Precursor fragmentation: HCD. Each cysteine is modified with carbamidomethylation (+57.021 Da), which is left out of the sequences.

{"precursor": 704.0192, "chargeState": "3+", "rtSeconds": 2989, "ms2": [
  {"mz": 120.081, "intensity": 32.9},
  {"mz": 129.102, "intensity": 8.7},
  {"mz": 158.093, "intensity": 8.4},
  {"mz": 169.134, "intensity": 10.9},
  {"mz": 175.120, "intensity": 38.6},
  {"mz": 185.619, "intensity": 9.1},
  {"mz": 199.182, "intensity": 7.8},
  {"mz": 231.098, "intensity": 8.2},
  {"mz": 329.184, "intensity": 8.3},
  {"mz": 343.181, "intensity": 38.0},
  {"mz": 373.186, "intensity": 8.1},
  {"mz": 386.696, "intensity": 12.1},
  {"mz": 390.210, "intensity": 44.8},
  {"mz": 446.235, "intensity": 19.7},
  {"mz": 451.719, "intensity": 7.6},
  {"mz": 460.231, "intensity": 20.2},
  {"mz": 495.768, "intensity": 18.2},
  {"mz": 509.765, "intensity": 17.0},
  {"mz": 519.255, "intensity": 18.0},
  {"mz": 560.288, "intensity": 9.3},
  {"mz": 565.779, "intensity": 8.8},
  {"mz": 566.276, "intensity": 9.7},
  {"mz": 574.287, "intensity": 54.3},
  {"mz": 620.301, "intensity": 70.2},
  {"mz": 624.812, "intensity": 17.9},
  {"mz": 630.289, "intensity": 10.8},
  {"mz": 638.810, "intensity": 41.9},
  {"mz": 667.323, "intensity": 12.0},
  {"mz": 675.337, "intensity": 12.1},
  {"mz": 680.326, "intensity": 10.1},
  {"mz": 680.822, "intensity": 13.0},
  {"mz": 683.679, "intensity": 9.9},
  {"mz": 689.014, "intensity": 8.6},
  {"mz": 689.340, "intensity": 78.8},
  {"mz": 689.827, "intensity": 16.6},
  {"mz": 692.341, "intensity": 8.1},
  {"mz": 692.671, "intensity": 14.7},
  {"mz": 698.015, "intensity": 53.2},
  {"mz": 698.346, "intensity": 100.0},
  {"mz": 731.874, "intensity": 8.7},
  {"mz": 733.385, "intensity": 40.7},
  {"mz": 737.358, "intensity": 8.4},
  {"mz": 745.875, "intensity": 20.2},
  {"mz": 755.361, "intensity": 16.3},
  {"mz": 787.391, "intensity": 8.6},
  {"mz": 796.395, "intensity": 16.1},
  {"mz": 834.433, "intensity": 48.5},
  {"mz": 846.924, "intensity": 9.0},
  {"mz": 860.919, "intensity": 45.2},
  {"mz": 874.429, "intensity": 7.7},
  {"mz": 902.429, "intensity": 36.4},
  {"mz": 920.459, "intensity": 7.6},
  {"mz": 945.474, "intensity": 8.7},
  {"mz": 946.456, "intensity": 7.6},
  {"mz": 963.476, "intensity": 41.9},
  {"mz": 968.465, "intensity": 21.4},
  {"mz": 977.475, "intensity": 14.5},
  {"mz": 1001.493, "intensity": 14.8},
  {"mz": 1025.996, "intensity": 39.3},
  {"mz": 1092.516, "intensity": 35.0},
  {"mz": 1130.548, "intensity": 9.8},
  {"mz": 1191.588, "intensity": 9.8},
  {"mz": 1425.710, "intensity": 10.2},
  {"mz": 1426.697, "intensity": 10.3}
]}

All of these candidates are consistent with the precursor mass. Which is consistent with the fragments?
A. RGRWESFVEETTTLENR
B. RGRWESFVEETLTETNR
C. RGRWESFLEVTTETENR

Answer: B, RGRWESFVEETLTETNR. Matches among the b and y ions: 18 for A, 21 for B and 13 for C.

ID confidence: 99%
Assignments:
120.081  F immonium
158.093  y1-NH3
175.120  y1
185.619  b3++
231.098  int. ET
343.181  b5++
373.186  y3-NH3
386.696  b6++
390.210  y3
451.719  b7-NH3++
460.231  b7++
509.765  b8++
519.255  y4
565.779  b9-NH3++
566.276  b9-NH3++ 13C
574.287  b9++
620.301  y5
630.289  b10-NH3++
638.810  b10++
680.326  b11-H2O++
680.822  b11-NH3++
698.015  prec-H2O+++
698.346  prec-NH3+++
733.385  y6
737.358  b12-NH3++
745.875  b12++
755.361  b6-NH3
787.391  b13-H2O++
796.395  b13++
834.433  y7
860.919  b14++
902.429  b7-NH3
945.474  y8-H2O
946.456  y8-NH3
963.476  y8
968.465  b16++
977.475  y16++
1001.493  b8-NH3
1092.516  y9
1130.548  b9-NH3
1191.588  y10